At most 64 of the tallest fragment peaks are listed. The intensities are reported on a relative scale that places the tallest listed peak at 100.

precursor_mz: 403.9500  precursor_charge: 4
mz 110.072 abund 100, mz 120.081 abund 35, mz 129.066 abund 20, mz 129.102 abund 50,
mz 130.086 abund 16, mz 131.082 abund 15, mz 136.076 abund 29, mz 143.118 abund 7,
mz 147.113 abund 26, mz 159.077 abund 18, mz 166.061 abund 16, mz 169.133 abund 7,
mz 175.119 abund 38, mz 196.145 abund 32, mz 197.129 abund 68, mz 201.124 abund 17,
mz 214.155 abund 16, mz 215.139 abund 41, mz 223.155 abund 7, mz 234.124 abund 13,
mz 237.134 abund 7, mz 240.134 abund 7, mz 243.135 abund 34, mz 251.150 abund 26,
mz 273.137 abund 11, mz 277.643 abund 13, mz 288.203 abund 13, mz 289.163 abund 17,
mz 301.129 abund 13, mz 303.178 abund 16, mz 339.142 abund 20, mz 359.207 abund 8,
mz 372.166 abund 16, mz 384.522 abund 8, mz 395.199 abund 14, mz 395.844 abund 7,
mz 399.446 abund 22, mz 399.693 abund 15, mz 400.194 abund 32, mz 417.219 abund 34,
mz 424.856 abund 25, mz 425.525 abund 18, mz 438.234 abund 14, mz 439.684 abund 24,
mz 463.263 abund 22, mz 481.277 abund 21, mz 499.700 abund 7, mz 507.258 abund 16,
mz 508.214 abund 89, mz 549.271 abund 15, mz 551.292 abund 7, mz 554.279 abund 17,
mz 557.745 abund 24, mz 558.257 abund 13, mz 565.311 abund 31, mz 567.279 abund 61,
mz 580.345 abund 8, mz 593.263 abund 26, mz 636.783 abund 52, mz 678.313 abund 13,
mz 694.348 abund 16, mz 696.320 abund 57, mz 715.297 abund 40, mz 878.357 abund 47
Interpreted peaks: 110.07 -> H immonium, 508.21 -> y7++, 636.78 -> y10++, 878.36 -> y6, 715.30 -> y5, 175.12 -> y1, 400.19 -> y3-H2O, 136.08 -> Y immonium, 593.26 -> y9++, 424.86 -> y10+++, 557.75 -> y8++, 439.68 -> y6++, 399.45 -> precursor-H2O++++, 481.28 -> b5-H2O, 339.14 -> y7+++, 159.08 -> int SA, 289.16 -> y2, 372.17 -> y8+++, 214.16 -> a2, 131.08 -> int SA-CO, 399.69 -> precursor-NH3++++, 301.13 -> int HY, 273.14 -> int HY-CO, 359.21 -> b7-H2O++, 580.35 -> b6-H2O, 237.13 -> int VH, 395.84 -> y9+++, 499.70 -> y7-NH3++
Putative peptide: QIVSAVHYC[Carbamidomethyl]HQ[Deamidated]NR
Estimated confidence: 75%
Also possible: QIVSAVHYC[Carbamidomethyl]HQN[Deamidated]R 15%
The doubt is over which residue is modified.
Protein match: NUAK family SNF1-like kinase 2 (NUAK2, Q9H093)
Organism: Homo sapiens
Precursor neutral mass: 1611.771 Da

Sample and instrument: Sample: Homo sapiens. Digestion protease: trypsin. Fragmentation was done with HCD.